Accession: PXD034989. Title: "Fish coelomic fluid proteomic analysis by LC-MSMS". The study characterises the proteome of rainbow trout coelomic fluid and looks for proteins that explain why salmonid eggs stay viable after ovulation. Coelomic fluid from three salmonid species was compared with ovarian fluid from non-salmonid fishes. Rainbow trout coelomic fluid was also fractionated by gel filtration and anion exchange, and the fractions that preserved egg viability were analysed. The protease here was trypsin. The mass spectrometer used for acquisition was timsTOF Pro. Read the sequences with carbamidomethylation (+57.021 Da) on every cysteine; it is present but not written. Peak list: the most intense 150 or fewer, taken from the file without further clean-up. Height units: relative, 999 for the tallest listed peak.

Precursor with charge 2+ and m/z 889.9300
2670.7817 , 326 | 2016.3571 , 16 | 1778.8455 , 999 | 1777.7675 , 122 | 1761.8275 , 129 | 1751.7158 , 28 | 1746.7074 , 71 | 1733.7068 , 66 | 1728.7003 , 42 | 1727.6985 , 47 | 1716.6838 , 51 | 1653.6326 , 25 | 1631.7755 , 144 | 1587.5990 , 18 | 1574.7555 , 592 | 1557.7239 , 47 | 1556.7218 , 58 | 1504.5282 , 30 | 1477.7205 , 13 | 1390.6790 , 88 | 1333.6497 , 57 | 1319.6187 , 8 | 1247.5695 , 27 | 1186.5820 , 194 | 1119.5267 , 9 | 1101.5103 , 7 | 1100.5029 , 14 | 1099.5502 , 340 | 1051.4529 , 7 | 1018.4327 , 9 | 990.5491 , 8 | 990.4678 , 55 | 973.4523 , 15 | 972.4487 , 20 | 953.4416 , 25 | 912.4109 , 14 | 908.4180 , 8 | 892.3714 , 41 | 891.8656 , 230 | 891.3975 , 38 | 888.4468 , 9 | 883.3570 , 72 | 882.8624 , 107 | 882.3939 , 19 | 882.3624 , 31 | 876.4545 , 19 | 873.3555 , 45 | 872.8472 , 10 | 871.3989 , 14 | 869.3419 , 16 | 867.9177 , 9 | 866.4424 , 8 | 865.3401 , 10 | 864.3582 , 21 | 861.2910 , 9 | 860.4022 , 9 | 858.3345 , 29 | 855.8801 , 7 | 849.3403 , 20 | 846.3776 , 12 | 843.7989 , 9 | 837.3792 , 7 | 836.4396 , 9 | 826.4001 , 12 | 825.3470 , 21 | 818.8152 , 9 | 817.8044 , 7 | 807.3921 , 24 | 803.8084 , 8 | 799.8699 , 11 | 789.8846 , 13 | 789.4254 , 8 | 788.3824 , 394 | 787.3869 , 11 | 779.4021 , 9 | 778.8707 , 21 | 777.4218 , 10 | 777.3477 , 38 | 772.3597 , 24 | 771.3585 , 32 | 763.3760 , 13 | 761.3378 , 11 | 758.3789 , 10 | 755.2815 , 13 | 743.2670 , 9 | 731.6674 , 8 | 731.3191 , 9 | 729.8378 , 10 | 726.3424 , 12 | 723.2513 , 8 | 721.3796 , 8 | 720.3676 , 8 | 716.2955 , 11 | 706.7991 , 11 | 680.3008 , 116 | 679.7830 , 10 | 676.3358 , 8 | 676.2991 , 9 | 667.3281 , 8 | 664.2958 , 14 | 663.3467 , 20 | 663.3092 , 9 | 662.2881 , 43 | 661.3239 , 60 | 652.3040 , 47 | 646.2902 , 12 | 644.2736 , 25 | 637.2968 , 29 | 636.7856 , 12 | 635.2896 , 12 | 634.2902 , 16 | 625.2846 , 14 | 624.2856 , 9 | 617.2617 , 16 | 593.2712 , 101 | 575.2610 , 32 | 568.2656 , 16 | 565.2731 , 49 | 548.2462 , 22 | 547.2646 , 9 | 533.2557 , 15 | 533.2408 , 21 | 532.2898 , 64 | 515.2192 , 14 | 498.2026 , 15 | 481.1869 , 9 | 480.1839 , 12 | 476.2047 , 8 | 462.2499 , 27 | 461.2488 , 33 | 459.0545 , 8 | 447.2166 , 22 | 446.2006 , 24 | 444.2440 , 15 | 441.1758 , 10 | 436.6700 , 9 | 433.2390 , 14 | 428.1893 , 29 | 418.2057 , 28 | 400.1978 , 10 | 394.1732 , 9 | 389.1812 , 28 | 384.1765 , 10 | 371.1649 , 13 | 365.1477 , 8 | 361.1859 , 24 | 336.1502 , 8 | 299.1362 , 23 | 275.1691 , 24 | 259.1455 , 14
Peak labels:
1778.8455,precursor+
1574.7555,y14+
1099.5502,y9+
1186.5820,y10+
1631.7755,y15+
680.3008,b7+
593.2712,b6+
1390.6790,y12+
532.2898,y4+
661.3239,y5+
1333.6497,y11+
990.4678,b10+
565.2731,a6+
652.3040,a7+
662.2881,b7-H2O+
777.3477,b8+
461.2488,y3+
575.2610,b6-H2O+
428.1893,b5-H2O+
418.2057,a5+
389.1812,b4+
1247.5695,b12+
275.1691,y2+
807.3921,y15-H2O++
446.2006,b5+
361.1859,a4+
299.1362,int(SPN)
778.8707,y14-H2O++
972.4487,b10-H2O+
973.4523,b10-H2O+ 13C
1100.5029,b11-H2O+
1477.7205,y13+
371.1649,b4-H2O+
667.3281,y11++
1101.5103,b11-H2O+ 13C
Rank 1: FGPSGFSPNVQEAWQK
Confidence: 99%
PTMs: none | Elemental formula: C82H115N21O24 | Monoisotopic mass: 1777.8424 Da | Error: +1.7 ppm | Backbone bonds with an ion: 13 of 15 | Observed mass: 1777.845 Da | Residues whose order the peaks leave open: N9-V10, Q15-K16